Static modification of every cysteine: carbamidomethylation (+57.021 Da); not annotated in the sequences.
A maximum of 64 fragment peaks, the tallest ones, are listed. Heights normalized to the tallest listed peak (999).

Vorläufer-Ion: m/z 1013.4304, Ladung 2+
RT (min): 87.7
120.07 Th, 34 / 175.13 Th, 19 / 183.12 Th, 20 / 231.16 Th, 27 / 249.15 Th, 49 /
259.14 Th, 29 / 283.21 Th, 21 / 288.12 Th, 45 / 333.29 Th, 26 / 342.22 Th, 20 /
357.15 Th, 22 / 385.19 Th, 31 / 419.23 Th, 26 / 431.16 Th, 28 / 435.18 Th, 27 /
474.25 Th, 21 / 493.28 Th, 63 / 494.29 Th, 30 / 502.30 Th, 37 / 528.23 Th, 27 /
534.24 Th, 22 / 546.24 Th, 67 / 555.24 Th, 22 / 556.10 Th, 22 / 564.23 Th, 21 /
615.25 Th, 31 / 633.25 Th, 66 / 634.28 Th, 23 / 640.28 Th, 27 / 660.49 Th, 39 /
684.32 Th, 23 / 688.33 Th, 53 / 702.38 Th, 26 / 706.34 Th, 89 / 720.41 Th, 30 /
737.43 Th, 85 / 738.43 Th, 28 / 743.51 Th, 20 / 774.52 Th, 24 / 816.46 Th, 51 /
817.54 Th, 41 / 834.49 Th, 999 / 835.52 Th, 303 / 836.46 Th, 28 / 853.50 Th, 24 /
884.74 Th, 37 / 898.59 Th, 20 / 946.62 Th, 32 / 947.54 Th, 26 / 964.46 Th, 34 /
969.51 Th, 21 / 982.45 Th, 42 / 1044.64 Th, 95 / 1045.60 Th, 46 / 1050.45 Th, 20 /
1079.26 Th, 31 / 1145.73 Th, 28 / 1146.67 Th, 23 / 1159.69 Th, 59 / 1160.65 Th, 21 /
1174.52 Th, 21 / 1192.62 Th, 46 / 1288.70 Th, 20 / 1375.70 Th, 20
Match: EFGDDSSEDPIPPFCWK
Confidence in the match: 99%
Formula: C91H124N20O31S
Calculated mass: 2024.8462 Da
Matched intensity: 66%
Bonds covered: 11 of 16
Protein: Uncharacterized protein (TGME49_224700, S8F0H4)
Residues: 1354-1370
Taxon: Toxoplasma gondii
Measured neutral mass: 2024.846 Da
Order taken from the database: E1-D5, W16-K17
Ions assigned:
333.29 y2 +WK
493.28 y3 +C
640.28 y4 +F
737.43 y5 +P
834.49 y6 +P
947.54 y7 +I
1044.64 y8 +P
1159.69 y9 +D
1288.70 y10 +E
1375.70 y11 +S
564.23 b5
982.45 b9
1192.62 b11 +PI
816.46 y6-H2O
259.14 b2-H2O
431.16 b4-H2O
546.24 b5-H2O
633.25 b6-H2O
964.46 b9-H2O
1174.52 b11-H2O
249.15 a2
835.52 y6 isotope
1045.60 y8 isotope
1160.65 y9 isotope

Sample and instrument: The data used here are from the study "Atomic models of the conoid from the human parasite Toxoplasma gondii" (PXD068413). The sample comes from Toxoplasma gondii. Proteolytic enzyme: trypsin. The instrument used was Orbitrap Eclipse. Expect fragment mass errors of up to 0.5 m/z.